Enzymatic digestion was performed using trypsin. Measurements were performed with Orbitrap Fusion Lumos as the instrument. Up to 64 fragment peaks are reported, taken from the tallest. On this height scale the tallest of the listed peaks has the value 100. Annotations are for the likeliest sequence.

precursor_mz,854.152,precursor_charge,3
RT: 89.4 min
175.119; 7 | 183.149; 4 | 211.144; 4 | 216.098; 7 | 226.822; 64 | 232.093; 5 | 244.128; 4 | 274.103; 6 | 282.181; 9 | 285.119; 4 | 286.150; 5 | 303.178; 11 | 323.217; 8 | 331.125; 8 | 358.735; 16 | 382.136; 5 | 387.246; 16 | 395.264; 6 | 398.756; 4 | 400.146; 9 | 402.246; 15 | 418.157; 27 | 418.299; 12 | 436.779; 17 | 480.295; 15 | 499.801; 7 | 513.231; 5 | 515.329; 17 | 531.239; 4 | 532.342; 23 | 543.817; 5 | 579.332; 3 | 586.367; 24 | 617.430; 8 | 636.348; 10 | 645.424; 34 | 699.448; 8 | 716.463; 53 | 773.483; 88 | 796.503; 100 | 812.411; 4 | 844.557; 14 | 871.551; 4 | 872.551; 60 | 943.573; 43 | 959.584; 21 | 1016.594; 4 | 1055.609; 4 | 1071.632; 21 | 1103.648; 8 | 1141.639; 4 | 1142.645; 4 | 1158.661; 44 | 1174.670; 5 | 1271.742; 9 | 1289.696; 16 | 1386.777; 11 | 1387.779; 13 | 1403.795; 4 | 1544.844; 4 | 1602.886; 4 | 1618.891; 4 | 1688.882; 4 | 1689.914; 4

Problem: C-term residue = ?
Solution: R, arginine.

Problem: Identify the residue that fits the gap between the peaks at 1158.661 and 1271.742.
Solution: The peaks are 113.081 apart, matching leucine or isoleucine (L/I) with residue mass 113.084.

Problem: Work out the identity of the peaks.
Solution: 175.119 [y1]; 183.149 [PI-CO internal]; 211.144 [PI internal]; 216.098 [SQ internal]; 232.093 [SGS internal]; 244.128 [GVS internal]; 274.103 [SAD internal]; 282.181 [PIA internal]; 286.150 [y2-NH3]; 303.178 [y2]; 331.125 [GSAD internal]; 395.264 [PIAL internal]; 398.756 [y7^2]; 402.246 [y3]; 418.299 [b1]; 515.329 [y4]; 532.342 [b2]; 586.367 [y5]; 617.430 [a3]; 645.424 [b3]; 699.448 [y6]; 716.463 [b4]; 773.483 [b5]; 796.503 [y7]; 844.557 [a6]; 872.551 [b6]; 943.573 [y8]; 959.584 [b7]; 1071.632 [y9]; 1141.639 [y10-NH3]; 1142.645 [y10-NH3 iso1]; 1158.661 [y10]; 1174.670 [b10]; 1271.742 [y11]; 1289.696 [b11]; 1386.777 [y12]; 1387.779 [y12 iso1]; 1544.844 [y14]; 1688.882 [y16]

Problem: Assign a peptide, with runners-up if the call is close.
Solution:
#1 (tmtpro)-LNLAGVSGSADLSQFPIALVQR [99%]

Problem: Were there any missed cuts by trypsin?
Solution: The peptide contains none.

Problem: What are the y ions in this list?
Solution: y1, y2, y3, y4, y5, y6, y7, y8, y9, y10, y11, y12, y14 and y16.

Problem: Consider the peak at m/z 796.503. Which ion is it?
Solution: m/z 796.503 corresponds to y7, i.e. the last 7 residues (PIALVQR), charge 1+.

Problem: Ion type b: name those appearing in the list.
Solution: b1, b2, b3, b4, b5, b6, b7, b10 and b11.